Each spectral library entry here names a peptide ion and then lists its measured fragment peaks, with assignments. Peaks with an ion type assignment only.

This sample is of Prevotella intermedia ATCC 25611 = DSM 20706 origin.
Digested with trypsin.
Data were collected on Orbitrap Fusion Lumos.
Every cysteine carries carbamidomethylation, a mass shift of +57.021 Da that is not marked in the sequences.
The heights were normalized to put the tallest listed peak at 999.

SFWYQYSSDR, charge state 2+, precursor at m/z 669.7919
- 101.071 | 27 immonium Q
- 120.081 | 63 immonium F
- 136.076 | 50 immonium Y
- 158.093 | 14 y1-NH3
- 159.092 | 999 immonium W
- 175.119 | 171 y1
- 207.113 | 529 a2
- 235.108 | 132 b2
- 264.135 | 10 YQ-CO internal
- 273.120 | 12 y2-NH3
- 290.147 | 18 y2
- 292.130 | 62 YQ internal
- 306.161 | 22 FW-CO internal
- 322.156 | 166 WY-CO internal
- 334.156 | 37 FW internal
- 350.151 | 54 WY internal
- 360.151 | 11 y3-NH3
- 377.178 | 51 y3
- 421.188 | 129 b3
- 447.185 | 21 y4-NH3
- 455.193 | 15 YQY internal
- 464.211 | 192 y4
- 478.210 | 36 WYQ internal
- 544.229 | 39 y8-NH3(2+)
- 544.730 | 44 y8-NH3(2+) M+1
- 584.251 | 18 b4
- 609.265 | 18 y5-H2O
- 610.249 | 27 y5-NH3
- 627.274 | 385 y5
- 737.323 | 46 y6-H2O
- 738.310 | 112 y6-NH3
- 755.333 | 460 y6
- 900.388 | 15 y7-H2O
- 901.376 | 30 y7-NH3
- 918.396 | 698 y7
- 1087.454 | 23 y8-NH3
- 1104.476 | 290 y8
Conf.: 0.99